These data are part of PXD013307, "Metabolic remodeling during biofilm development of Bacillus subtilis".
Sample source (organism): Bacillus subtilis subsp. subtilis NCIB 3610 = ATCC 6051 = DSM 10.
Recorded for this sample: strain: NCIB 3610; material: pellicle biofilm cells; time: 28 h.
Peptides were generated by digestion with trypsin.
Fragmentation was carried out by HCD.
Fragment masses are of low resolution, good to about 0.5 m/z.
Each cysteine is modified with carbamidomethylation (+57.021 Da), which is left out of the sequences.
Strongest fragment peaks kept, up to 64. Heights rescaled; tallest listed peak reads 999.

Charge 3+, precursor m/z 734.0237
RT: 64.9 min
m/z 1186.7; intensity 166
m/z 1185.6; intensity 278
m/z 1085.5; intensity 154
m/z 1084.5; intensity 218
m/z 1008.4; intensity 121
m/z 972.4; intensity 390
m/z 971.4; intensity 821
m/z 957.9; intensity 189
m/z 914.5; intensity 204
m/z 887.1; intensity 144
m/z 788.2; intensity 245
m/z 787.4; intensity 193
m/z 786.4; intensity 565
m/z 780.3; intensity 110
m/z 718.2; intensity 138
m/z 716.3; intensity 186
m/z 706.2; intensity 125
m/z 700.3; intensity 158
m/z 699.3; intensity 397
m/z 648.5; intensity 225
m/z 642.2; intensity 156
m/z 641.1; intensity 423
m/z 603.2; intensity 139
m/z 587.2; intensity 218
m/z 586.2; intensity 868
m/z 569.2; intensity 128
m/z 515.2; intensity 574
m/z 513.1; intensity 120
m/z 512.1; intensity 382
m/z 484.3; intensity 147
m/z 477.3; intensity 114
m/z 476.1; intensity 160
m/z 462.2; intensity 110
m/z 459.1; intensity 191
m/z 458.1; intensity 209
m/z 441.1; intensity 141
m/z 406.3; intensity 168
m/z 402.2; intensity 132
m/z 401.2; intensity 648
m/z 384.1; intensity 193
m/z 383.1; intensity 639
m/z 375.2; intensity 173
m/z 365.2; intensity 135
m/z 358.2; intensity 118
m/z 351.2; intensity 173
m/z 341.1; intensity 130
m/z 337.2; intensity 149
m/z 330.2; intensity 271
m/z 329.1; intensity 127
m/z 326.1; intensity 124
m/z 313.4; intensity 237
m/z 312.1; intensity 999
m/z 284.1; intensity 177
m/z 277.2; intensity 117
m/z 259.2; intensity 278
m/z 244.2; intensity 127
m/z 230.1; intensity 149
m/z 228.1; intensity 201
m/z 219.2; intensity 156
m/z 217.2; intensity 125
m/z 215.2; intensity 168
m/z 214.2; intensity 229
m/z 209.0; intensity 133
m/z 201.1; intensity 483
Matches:
#1 (-17.03)-QAEAEEFVQTLGQSLANPER [very high, 99%]
Theoretical neutral mass: 2199.0444 Da
Share of listed intensity explained: 62%
Cleavages seen: 14 of 19
Protein: Purine biosynthesis transcriptional repressor PurR (purR, P37551)
Precursor neutral mass: 2199.049 Da
Order not fixed by the main ion series: Q1-E3, V8-Q9, P18-R20
Ions assigned:
m/z 1186.7; intensity 166; id y11 iso1
m/z 1185.6; intensity 278; id y11
m/z 1085.5; intensity 154; id y10 iso1
m/z 1084.5; intensity 218; id y10
m/z 1008.4; intensity 121; id n/a
m/z 972.4; intensity 390; id y9 iso1
m/z 971.4; intensity 821; id y9
m/z 957.9; intensity 189; id n/a
m/z 914.5; intensity 204; id y8
m/z 887.1; intensity 144; id n/a
m/z 788.2; intensity 245; id b7
m/z 787.4; intensity 193; id y7 iso1
m/z 786.4; intensity 565; id y7
m/z 780.3; intensity 110; id y14^2+
m/z 718.2; intensity 138; id n/a
m/z 716.3; intensity 186; id n/a
m/z 706.2; intensity 125; id n/a
m/z 700.3; intensity 158; id y6 iso1
m/z 699.3; intensity 397; id y6
m/z 648.5; intensity 225; id n/a
m/z 642.2; intensity 156; id b6 iso1
m/z 641.1; intensity 423; id b6
m/z 603.2; intensity 139; id n/a
m/z 587.2; intensity 218; id y5 iso1
m/z 586.2; intensity 868; id y5
m/z 569.2; intensity 128; id y5-NH3
m/z 515.2; intensity 574; id y4
m/z 513.1; intensity 120; id b5 iso1
m/z 512.1; intensity 382; id b5
m/z 484.3; intensity 147; id n/a
m/z 477.3; intensity 114; id n/a
m/z 476.1; intensity 160; id n/a
m/z 462.2; intensity 110; id n/a
m/z 459.1; intensity 191; id n/a
m/z 458.1; intensity 209; id n/a
m/z 441.1; intensity 141; id n/a
m/z 406.3; intensity 168; id n/a
m/z 402.2; intensity 132; id y3 iso1
m/z 401.2; intensity 648; id y3
m/z 384.1; intensity 193; id n/a
m/z 383.1; intensity 639; id b4
m/z 375.2; intensity 173; id n/a
m/z 365.2; intensity 135; id n/a
m/z 358.2; intensity 118; id n/a
m/z 351.2; intensity 173; id n/a
m/z 341.1; intensity 130; id n/a
m/z 337.2; intensity 149; id n/a
m/z 330.2; intensity 271; id n/a
m/z 329.1; intensity 127; id n/a
m/z 326.1; intensity 124; id n/a
m/z 313.4; intensity 237; id n/a
m/z 312.1; intensity 999; id b3
m/z 284.1; intensity 177; id a3
m/z 277.2; intensity 117; id n/a
m/z 259.2; intensity 278; id n/a
m/z 244.2; intensity 127; id n/a
m/z 230.1; intensity 149; id n/a
m/z 228.1; intensity 201; id n/a
m/z 219.2; intensity 156; id n/a
m/z 217.2; intensity 125; id n/a
m/z 215.2; intensity 168; id n/a
m/z 214.2; intensity 229; id n/a
m/z 209.0; intensity 133; id n/a
m/z 201.1; intensity 483; id y3^2+